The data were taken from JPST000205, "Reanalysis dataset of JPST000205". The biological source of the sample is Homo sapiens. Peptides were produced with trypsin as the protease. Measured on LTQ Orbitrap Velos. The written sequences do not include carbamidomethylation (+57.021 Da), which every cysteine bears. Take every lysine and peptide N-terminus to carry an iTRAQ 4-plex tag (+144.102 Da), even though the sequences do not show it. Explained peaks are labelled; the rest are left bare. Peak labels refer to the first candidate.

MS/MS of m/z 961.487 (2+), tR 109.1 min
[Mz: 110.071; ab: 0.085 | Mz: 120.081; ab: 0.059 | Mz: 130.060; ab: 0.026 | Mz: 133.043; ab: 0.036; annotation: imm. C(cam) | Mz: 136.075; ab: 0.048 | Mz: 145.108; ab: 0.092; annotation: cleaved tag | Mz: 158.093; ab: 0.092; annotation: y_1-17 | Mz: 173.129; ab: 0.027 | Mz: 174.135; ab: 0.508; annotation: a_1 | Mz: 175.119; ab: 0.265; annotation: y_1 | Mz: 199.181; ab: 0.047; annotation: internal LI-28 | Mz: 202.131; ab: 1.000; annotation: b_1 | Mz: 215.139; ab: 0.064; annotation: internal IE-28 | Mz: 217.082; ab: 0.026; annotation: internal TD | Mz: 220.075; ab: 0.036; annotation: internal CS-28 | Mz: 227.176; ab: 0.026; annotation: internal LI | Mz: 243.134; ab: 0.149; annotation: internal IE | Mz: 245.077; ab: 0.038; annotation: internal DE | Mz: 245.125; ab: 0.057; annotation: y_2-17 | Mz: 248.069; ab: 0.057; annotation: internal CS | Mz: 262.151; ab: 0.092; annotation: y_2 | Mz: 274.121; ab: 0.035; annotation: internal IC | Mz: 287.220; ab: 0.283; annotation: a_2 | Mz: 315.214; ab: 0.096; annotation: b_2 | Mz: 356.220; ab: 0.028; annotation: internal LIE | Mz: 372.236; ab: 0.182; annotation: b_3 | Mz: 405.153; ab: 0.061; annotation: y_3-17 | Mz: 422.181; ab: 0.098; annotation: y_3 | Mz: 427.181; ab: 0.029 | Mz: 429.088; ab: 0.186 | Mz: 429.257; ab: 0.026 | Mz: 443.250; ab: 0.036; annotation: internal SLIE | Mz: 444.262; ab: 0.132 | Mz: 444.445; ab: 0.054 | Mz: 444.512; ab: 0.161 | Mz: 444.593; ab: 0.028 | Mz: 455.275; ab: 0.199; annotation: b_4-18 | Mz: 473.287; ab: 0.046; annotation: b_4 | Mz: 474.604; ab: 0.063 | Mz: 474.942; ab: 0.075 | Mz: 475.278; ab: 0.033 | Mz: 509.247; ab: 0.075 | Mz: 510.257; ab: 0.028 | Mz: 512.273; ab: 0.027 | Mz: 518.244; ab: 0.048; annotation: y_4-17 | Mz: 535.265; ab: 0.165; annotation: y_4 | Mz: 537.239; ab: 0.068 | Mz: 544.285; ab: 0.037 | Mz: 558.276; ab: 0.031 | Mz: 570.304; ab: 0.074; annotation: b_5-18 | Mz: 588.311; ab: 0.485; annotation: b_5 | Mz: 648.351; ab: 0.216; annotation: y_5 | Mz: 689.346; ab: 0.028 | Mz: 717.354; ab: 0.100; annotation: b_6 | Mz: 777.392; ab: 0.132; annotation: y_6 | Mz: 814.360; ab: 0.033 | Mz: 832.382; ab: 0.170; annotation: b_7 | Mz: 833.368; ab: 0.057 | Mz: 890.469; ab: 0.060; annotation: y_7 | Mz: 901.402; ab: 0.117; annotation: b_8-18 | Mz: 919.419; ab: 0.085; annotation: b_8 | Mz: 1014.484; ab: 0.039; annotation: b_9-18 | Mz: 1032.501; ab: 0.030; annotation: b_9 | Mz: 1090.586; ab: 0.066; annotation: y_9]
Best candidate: GLGTDEDSLIEIICSR
How sure: confident
Not ruled out: none
Modified residues: only the fixed ones
Theoretical neutral mass: 1920.9584 Da
Matched intensity: 79%
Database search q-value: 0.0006
Stretches of unproven order: none